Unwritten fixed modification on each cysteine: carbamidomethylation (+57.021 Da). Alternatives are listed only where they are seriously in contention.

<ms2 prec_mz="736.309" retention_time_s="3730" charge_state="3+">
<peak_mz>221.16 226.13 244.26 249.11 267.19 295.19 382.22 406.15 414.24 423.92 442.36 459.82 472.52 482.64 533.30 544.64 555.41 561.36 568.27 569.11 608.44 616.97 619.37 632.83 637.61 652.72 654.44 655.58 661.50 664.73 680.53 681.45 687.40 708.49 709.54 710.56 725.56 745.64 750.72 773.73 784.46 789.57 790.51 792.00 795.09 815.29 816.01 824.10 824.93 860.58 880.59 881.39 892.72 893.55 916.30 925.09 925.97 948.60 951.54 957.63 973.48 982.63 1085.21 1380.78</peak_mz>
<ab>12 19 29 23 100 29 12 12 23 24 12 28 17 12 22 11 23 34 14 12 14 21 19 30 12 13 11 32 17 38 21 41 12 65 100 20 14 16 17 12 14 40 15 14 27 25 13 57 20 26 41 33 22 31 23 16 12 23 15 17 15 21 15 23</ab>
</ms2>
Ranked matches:
1. FFEHFGDLSNADAVM[+15.9949]NNPK with a calcium ion in place of two protons (+37.947 Da); the site is not settled	fairly high, 90%
Marked peaks: 244.26 y2 | 267.19 a2 | 295.19 b2 | 459.82 b7++ | 472.52 y4 | 533.30 a4 | 561.36 b4 | 616.97 b10++ | 619.37 y5 | 652.72 b11++ | 708.49 b5 | 709.54 b12++ | 745.64 b13++ | 750.72 y14++ | 789.57 y7 | 790.51 y7 iso1 | 795.09 b14++ | 824.10 y15++ | 892.72 y16++ | 973.48 b17-H2O++ | 982.63 b17++

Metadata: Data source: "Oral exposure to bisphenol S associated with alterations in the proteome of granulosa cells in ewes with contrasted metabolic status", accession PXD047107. The specimen is from Ovis aries. Recorded for this sample: strain: Ile-de-France; material: granulosa cells from preovulatory follicles; fraction: gel band 4. Digestion enzyme: trypsin. Acquired on LTQ Orbitrap Velos. Expect fragment mass errors of up to 0.5 m/z.